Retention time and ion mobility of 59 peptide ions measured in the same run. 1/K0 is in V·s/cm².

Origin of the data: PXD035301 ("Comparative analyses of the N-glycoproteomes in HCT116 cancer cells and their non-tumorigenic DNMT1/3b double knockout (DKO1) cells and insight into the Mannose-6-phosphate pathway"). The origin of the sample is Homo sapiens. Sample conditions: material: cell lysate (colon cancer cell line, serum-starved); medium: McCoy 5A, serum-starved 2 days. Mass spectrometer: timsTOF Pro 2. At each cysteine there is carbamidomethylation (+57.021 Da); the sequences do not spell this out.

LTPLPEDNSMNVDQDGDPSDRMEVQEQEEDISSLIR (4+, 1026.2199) RT 42.9 min; 1/K0 = 0.993
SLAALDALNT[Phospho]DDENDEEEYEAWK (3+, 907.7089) RT 43.9 min; 1/K0 = 0.958
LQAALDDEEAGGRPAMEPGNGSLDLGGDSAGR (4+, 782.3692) RT 31.0 min; 1/K0 = 1.042
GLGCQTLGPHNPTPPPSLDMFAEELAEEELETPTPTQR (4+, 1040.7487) RT 49.2 min; 1/K0 = 1.049
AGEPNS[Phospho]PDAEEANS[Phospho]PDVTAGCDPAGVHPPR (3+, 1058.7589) RT 27.0 min; 1/K0 = 1.006
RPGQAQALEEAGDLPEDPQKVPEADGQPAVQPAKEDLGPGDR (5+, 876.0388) RT 28.5 min; 1/K0 = 1.023
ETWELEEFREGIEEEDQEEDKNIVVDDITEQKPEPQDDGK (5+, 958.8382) RT 40.9 min; 1/K0 = 1.059
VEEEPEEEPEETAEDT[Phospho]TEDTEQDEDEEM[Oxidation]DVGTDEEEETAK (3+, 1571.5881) RT 29.1 min; 1/K0 = 1.210
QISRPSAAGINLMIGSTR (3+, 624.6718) RT 29.7 min; 1/K0 = 0.825
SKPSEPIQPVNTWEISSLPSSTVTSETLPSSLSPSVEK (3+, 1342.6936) RT 43.8 min; 1/K0 = 1.181
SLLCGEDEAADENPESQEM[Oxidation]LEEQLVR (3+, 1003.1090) RT 37.5 min; 1/K0 = 1.028
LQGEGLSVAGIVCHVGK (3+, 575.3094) RT 31.5 min; 1/K0 = 0.903
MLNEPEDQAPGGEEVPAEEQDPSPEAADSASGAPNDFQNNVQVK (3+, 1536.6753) RT 33.1 min; 1/K0 = 1.225
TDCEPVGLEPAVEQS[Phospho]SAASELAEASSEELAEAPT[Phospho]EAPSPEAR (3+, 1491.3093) RT 45.6 min; 1/K0 = 1.210
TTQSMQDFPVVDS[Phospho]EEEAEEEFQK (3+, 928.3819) RT 39.1 min; 1/K0 = 0.958
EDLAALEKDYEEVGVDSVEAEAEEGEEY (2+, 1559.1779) RT 48.5 min; 1/K0 = 1.374
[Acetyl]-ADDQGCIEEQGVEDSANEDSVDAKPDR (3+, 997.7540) RT 25.0 min; 1/K0 = 1.041
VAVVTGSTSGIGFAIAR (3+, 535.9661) RT 35.4 min; 1/K0 = 0.848
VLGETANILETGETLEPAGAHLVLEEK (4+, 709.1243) RT 43.4 min; 1/K0 = 0.928
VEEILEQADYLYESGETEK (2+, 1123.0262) RT 39.1 min; 1/K0 = 1.220
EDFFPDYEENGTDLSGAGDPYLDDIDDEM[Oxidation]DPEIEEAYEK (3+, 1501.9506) RT 48.8 min; 1/K0 = 1.207
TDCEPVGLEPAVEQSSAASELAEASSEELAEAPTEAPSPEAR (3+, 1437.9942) RT 46.0 min; 1/K0 = 1.221
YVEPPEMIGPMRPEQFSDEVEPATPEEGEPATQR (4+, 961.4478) RT 38.6 min; 1/K0 = 1.074
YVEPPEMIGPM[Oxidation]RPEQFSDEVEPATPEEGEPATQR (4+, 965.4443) RT 34.7 min; 1/K0 = 1.070
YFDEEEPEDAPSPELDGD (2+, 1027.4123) RT 34.4 min; 1/K0 = 1.134
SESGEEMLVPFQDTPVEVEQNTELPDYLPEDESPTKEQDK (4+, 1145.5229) RT 46.8 min; 1/K0 = 0.975
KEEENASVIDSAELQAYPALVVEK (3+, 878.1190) RT 38.4 min; 1/K0 = 0.984
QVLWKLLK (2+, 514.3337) RT 28.6 min; 1/K0 = 0.856
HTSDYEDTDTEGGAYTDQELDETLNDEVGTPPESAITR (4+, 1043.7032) RT 37.5 min; 1/K0 = 0.999
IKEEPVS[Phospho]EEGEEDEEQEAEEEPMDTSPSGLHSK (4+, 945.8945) RT 24.8 min; 1/K0 = 1.026
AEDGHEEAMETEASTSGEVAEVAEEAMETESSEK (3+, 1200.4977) RT 40.8 min; 1/K0 = 1.112
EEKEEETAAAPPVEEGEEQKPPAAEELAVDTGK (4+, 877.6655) RT 25.8 min; 1/K0 = 0.888
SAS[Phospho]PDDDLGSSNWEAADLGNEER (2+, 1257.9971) RT 35.6 min; 1/K0 = 1.229
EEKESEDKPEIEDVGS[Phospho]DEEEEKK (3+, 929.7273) RT 14.2 min; 1/K0 = 1.015
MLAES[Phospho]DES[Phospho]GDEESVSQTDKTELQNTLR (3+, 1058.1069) RT 34.3 min; 1/K0 = 1.041
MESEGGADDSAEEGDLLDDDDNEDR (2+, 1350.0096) RT 26.3 min; 1/K0 = 1.267
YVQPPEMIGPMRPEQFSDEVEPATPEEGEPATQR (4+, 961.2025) RT 37.9 min; 1/K0 = 1.060
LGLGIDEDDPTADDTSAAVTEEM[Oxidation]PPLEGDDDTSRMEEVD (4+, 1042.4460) RT 42.1 min; 1/K0 = 1.125
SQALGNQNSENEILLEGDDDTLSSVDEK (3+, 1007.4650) RT 36.1 min; 1/K0 = 1.176
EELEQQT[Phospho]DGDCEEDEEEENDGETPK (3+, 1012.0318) RT 19.9 min; 1/K0 = 1.035
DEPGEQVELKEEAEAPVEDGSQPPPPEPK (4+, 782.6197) RT 27.4 min; 1/K0 = 1.005
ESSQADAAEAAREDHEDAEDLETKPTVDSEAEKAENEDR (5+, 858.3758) RT 20.5 min; 1/K0 = 1.052
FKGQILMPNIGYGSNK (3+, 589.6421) RT 30.3 min; 1/K0 = 0.818
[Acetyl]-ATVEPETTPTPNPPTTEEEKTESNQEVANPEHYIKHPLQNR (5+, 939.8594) RT 28.6 min; 1/K0 = 1.001
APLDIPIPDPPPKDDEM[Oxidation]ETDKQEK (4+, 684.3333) RT 29.0 min; 1/K0 = 0.924
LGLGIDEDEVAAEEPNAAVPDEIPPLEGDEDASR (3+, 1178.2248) RT 46.1 min; 1/K0 = 1.132
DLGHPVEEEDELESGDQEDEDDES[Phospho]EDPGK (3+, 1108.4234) RT 27.1 min; 1/K0 = 1.020
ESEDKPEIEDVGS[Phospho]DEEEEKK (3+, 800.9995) RT 16.0 min; 1/K0 = 0.933
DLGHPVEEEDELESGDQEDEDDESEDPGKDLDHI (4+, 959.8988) RT 33.0 min; 1/K0 = 1.006
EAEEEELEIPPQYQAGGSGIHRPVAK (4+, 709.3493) RT 25.8 min; 1/K0 = 0.878
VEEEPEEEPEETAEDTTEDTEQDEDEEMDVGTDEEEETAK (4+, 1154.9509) RT 31.4 min; 1/K0 = 1.110
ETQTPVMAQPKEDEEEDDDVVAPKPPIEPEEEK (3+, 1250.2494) RT 28.6 min; 1/K0 = 1.121
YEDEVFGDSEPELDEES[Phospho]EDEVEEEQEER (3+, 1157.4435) RT 37.6 min; 1/K0 = 1.057
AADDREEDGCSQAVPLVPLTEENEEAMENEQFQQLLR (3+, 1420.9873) RT 47.8 min; 1/K0 = 1.184
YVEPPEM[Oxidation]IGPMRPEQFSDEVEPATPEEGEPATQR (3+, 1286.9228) RT 35.6 min; 1/K0 = 1.133
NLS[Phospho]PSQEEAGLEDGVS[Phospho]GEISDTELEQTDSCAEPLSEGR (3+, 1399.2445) RT 45.1 min; 1/K0 = 1.179
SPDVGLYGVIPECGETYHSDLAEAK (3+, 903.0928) RT 36.3 min; 1/K0 = 0.994
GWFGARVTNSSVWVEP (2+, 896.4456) RT 41.3 min; 1/K0 = 1.074
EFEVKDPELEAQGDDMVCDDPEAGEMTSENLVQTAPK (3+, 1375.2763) RT 38.9 min; 1/K0 = 1.184